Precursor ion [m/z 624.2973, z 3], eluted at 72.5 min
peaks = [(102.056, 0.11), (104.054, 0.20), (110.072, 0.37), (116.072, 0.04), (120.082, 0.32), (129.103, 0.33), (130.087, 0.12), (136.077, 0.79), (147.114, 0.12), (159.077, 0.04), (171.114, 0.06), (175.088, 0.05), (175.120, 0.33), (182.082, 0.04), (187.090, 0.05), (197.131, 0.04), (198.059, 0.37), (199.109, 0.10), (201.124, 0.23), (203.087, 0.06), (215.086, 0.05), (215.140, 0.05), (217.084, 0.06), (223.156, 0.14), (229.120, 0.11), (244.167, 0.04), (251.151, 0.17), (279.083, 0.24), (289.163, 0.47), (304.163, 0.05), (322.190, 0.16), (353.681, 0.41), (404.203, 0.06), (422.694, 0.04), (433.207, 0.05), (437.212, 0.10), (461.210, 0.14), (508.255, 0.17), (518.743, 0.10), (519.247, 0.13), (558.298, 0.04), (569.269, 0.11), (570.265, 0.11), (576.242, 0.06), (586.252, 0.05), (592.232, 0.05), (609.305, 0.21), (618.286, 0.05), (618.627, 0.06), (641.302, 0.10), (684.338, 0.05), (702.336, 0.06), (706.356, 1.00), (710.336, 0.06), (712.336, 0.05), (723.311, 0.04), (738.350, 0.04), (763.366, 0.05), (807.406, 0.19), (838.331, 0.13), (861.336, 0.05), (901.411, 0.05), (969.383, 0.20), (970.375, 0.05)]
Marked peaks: {"immonium E": 102.056, "immonium H": 110.072, "immonium F": 120.082, "immonium Y": 136.077, "internal-TG": 159.077, "internal-TP-CO": 171.114, "y1": 175.120, "internal-TP": 199.109, "a2": 223.156, "b2": 251.151, "y2": 322.190, "y6^2": 353.681, "y7^2": 404.203, "y4": 508.255, "y5": 609.305, "parent-H2O^3": 618.286, "parent-NH3^3": 618.627, "y6": 706.356, "b6": 738.350, "y7": 807.406, "b7": 901.411}
Candidates:
* HIKEN(+0.98)DYYTPTGEFR [0.99]
Modified residues: deamidation on N5
Precursor error: +8.9 ppm
Matched intensity: 52%
Bond coverage: 9 of 14
Source protein: Dolichyl-diphosphooligosaccharide--protein glycosyltransferase subunit STT3A (STT3A, P46977)
Residues: 611-625
Organism: Homo sapiens
Measured neutral mass: 1869.870 Da
Order not shown by the fragments: H1-I2, K3-D6, G12-E13

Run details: Organism(s): Homo sapiens. Sample details: method: Q Exactive, LC-MS/MS. Enzyme used for proteolysis: trypsin. These are HCD spectra.